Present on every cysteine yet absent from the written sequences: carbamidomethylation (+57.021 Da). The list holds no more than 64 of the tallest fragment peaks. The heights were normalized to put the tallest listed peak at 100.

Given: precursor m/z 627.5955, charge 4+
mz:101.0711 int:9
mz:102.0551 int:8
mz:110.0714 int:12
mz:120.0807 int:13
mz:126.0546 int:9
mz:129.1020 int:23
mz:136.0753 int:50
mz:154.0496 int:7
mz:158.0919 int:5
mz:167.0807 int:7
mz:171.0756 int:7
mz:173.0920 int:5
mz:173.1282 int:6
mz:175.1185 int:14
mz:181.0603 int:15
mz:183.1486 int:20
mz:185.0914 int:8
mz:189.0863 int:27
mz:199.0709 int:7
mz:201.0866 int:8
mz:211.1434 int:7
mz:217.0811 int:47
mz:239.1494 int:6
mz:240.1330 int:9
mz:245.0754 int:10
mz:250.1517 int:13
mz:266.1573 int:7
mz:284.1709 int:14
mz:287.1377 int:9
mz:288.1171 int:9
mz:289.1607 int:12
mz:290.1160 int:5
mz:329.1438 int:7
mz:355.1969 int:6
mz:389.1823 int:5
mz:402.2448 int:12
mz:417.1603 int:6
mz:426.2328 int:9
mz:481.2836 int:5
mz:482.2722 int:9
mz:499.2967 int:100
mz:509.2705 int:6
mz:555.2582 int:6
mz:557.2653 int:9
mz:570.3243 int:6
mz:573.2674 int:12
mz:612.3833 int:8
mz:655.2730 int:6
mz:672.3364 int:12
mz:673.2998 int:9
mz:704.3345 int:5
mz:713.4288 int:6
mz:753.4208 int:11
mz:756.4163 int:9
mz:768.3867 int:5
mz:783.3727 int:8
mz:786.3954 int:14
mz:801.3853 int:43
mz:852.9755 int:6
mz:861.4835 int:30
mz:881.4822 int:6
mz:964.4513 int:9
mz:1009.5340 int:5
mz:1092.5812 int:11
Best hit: SEAEQKLPLGTRLDQQTLPLGGR, 0.99
Mass error: +1.0 ppm | Intensity explained: 50% | Bonds covered: 11 of 22 | Protein: RNA-binding protein 10 (RBM10, P98175) | Neutral mass: 2506.353 Da
Matched peaks: 175.1185 y1; 289.1607 y3; 402.2448 y4; 499.2967 y5; 250.1517 y5 2+; 612.3833 y6; 713.4288 y7; 756.4163 y14 2+; 861.4835 y16 2+; 217.0811 b2; 288.1171 b3; 417.1603 b4; 786.3954 b7; 158.0919 y1-NH3; 482.2722 y5-NH3; 852.9755 y16-NH3 2+; 199.0709 b2-H2O; 768.3867 b7-H2O; 189.0863 a2; 173.0920 EA-CO internal; 183.1486 LP-CO internal; 201.0866 EA internal; 211.1434 LP internal; 329.1438 AEQ internal; 101.0711 immonium Q; 102.0551 immonium E

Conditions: Organism of origin: Homo sapiens. Experimental condition: material: primary fibroblasts; treatment: untreated control; extract: nuclear protein fraction; method: LC-MS/MS Q Exactive, data-dependent, label-free. Enzymatic digestion was performed using trypsin. Frag. method: HCD.